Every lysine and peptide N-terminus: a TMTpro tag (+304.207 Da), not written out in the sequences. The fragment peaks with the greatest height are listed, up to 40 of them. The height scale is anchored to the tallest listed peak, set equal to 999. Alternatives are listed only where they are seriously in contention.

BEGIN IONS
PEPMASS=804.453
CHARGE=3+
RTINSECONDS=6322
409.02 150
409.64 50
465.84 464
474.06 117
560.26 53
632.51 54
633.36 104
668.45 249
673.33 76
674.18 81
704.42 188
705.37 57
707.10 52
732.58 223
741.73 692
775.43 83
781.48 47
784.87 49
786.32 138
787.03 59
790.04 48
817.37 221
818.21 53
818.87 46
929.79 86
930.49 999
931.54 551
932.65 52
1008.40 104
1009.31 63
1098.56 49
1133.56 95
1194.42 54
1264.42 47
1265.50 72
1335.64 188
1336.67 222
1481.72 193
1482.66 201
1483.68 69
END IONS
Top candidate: VTGAALIPPPGGTSLTSLGQAAQ (very likely, 90%)
Modified residues: only the fixed ones; Elemental formula: C100[13C]7H180N26[15N]2O34; Theoretical neutral mass: 2410.3392 Da; Share of listed intensity explained: 61%; Cleavages seen: 9 of 22; From protein: NADH dehydrogenase [ubiquinone] 1 alpha subcomplex assembly factor 3 (NDUFAF3, Q9BU61); Residues: 162-184; Organism: Homo sapiens; Neutral mass: 2410.337 Da; Residues the ladder does not order: V1-A4, P8-G11, T13-L15, S17-L18, G19-Q23
Peak assignments: b7 at 930.49 | b7 M+1 at 931.54 | b7++ at 465.84 | b12++ at 668.45 | b6 at 817.37 | y16 M+1 at 1482.66 | y16 at 1481.72 | b12 at 1335.64 | b5 at 704.42 | y5 at 474.06 | b4 at 633.36 | y12 at 1133.56 | y8 at 775.43 | y7 at 674.18 | b5 M+1 at 705.37 | b6 M+1 at 818.21 | b15++ at 818.87

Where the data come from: Sampled organism(s): Homo sapiens. Sample details: strain: THP-1; material: cells, anti-FLAG immunoprecipitate; treatment: anti-FLAG pull-down; mixed bait: parental, FLAG-KANSL2, FLAG-KANSL3, FLAG-KAT8. enzyme=trypsin. These are CID spectra acquired on Orbitrap Fusion Lumos. MS2 resolution: low (0.5 m/z tolerance).